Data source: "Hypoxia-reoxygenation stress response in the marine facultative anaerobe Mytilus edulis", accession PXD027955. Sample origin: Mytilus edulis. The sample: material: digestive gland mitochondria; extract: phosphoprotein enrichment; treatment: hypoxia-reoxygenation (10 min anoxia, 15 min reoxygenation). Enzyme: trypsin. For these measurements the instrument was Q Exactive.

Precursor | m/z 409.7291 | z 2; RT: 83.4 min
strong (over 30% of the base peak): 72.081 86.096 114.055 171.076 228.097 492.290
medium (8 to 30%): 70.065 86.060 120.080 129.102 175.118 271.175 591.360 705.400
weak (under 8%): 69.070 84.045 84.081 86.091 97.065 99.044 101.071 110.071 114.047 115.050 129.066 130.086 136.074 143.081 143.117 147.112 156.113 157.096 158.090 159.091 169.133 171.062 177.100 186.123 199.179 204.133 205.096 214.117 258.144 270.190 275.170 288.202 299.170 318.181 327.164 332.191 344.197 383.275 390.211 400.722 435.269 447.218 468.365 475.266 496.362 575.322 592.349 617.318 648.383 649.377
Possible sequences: {"[Acetyl]-AGGVGFIR": "99%"}
Modifications: acetylation on the N-terminus | Calculated mass: 817.4446 Da | Error: -1.2 ppm | Share of listed intensity explained: 83%
Labelled peaks: V immonium (72.081); a1 (86.060); L/I immonium (86.096); b1 (114.055); int(GG) (115.050); F immonium (120.080); int(GV-CO) (129.102); a2 (143.081); int(GV) (157.096); y1-NH3 (158.090); b2 (171.076); y1 (175.118); int(GF-CO) (177.100); int(GF) (205.096); int(GGV) (214.117); b3 (228.097); y2-H2O (270.190); y2-NH3 (271.175); y2 (288.202); a4 (299.170); int(GFI) (318.181); b4 (327.164); precursor-H2O++ (400.722); y3 (435.269); y4-NH3 (475.266); y4 (492.290); y5 (591.360); y6 (648.383); y7 (705.400)